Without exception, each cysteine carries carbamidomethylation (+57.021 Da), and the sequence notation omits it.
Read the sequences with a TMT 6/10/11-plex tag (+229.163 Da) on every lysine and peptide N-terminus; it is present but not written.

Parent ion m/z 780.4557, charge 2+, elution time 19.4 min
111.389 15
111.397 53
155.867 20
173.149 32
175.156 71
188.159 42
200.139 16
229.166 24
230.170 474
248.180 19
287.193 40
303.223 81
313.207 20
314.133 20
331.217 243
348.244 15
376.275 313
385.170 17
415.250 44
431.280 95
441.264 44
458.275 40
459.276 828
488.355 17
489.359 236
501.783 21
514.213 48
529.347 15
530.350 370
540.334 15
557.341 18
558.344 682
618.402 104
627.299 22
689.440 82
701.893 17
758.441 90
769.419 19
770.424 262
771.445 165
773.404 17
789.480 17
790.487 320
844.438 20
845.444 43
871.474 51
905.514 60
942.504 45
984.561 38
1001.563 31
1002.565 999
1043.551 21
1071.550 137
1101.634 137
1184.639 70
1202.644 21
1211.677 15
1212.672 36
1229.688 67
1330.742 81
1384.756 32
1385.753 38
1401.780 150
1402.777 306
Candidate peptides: {"TQVPDTAELK": "firm"}
Mods: only the fixed ones | Theoretical neutral mass: 1558.8972 Da | Precursor mass error: -0.2 ppm | Intensity explained: 82% | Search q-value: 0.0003 | Order taken from the database: none
Peak annotations: 230.170 whole tag, 303.223 a1, 314.133 PDT internal, 331.217 b1, 376.275 y1, 385.170 PDTA internal, 431.280 a2, 441.264 b2-H2O, 459.276 b2, 489.359 y2, 501.783 y7++, 514.213 PDTAE internal, 530.350 a3, 540.334 b3-H2O, 558.344 b3, 618.402 y3, 627.299 PDTAEL internal, 689.440 y4, 770.424 b5, 771.445 prec-H2O++, 790.487 y5, 871.474 b6, 905.514 y6, 942.504 b7, 984.561 y7-H2O, 1002.565 y7, 1043.551 a8, 1071.550 b8, 1101.634 y8, 1184.639 b9, 1211.677 y9-H2O, 1212.672 y9-NH3, 1229.688 y9

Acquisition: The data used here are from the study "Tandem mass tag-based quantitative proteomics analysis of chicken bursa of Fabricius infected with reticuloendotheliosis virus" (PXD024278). The sample derives from Gallus gallus. Sample conditions: strain: specific-pathogen-free chicken; material: bursa of Fabricius; fraction: 8. Enzyme used for proteolysis: trypsin. Fragmentation was carried out by HCD, with Q Exactive Plus as the instrument.